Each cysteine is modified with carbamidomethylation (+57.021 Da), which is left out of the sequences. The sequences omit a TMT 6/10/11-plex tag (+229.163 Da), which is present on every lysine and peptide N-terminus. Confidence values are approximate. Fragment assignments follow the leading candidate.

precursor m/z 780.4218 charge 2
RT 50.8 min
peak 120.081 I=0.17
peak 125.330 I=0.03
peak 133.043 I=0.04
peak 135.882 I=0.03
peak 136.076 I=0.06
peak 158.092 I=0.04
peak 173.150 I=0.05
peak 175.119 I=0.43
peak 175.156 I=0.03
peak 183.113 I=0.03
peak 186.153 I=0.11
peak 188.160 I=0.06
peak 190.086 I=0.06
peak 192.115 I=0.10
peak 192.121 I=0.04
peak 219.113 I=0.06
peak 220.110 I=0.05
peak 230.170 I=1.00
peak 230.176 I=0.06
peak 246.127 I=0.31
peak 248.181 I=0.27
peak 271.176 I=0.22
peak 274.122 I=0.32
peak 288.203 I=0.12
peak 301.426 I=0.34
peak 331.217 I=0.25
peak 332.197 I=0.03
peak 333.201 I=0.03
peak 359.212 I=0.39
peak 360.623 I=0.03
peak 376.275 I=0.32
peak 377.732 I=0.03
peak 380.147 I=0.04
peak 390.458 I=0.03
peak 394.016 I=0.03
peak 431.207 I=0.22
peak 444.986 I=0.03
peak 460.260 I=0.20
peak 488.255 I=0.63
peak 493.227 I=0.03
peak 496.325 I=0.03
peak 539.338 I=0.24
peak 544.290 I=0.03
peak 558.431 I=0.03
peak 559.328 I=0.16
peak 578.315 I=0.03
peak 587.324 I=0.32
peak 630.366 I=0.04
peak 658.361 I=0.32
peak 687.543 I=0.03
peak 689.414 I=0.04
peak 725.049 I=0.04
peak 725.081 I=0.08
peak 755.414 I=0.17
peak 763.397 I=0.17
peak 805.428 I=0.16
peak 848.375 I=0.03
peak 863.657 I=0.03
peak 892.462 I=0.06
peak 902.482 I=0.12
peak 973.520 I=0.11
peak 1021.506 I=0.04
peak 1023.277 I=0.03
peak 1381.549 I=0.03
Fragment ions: 120.081 = Imm-F; 136.076 = Imm-Y; 219.113 = int. AF; 230.170 = cleaved tag; 331.217 = a1; 359.212 = b1; 376.275 = y1; 380.147 = int. SEY; 460.260 = a2; 488.255 = b2; 539.338 = y2; 559.328 = a3; 587.324 = b3; 630.366 = a4; 658.361 = b4; 755.414 = y4; 805.428 = b5; 892.462 = b6; 902.482 = y5; 973.520 = y6; 1021.506 = b7
Interpretation: EEVAFSEYK
Confidence in the match: 99%
Monoisotopic mass: 1558.8285 Da | Mass error: +0.4 ppm | Backbone bonds with an ion: 8 of 8 | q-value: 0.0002 | Protein match: Microtubule-associated protein 2 (Map2, P20357) | Position in protein: 1362-1370 | Stretches of unproven order: none

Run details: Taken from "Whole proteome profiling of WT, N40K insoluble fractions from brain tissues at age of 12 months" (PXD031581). The sample was sourced from Mus musculus. The sample was digested using trypsin. The instrument in this experiment was Q Exactive HF; ions were fragmented by HCD.